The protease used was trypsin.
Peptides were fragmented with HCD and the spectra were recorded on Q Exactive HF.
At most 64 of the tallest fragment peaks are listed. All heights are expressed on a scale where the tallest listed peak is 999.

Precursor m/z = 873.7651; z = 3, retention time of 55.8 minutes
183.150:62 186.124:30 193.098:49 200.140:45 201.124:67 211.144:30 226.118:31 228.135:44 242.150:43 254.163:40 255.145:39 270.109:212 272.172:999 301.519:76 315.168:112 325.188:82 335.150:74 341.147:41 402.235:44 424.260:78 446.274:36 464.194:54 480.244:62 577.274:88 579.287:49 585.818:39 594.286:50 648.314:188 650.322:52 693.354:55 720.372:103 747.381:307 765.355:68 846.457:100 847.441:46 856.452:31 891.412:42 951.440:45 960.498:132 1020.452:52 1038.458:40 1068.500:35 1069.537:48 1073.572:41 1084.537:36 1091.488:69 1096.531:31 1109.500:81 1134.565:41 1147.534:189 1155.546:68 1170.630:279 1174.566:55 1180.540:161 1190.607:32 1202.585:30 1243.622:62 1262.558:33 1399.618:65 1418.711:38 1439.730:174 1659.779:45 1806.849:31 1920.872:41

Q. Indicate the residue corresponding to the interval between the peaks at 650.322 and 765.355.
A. The spacing comes out at 115.033. That corresponds to aspartate (D), residue mass 115.027.

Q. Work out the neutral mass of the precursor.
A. Result 2618.273 Da; calc: (m/z − 1.00728) × 3.

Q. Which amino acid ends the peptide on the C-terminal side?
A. Arginine (R)

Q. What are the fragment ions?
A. 183.15 (int PL-CO), 200.14 (int LN-CO), 211.14 (int PL), 226.12 (int APG), 228.14 (int LN), 270.11 (int PGD), 325.19 (int PLN), 335.15 (y_2), 341.15 (int APGD), 464.19 (y_3), 480.24 (int PGDPL), 577.27 (y_4), 579.29 (b_6), 585.82 (y_10^2), 594.29 (int PGDPLN), 648.31 (y_5), 650.32 (b_7), 720.37 (y_13^2), 747.38 (y_6), 765.36 (b_8), 846.46 (y_7), 951.44 (b_9), 960.50 (y_8), 1020.45 (b_10-H2O), 1038.46 (b_10), 1069.54 (b_22-H2O^2), 1073.57 (y_9), 1091.49 (b_11-H2O), 1109.50 (b_11), 1134.57 (b_23-NH3^2), 1170.63 (y_10), 1180.54 (b_12), 1439.73 (y_13), 1659.78 (b_17)

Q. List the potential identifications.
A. VVDGHAADWSAAPGDPLNVVALEC(+57.02)R 99%

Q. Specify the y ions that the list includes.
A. y2, y3, y4, y5, y6, y7, y8, y9, y10 and y13.

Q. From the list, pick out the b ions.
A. b6, b7, b8, b9, b10, b11, b12 and b17.

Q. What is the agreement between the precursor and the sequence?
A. The m/z calculates to 873.7589, so the error is +7.1 ppm.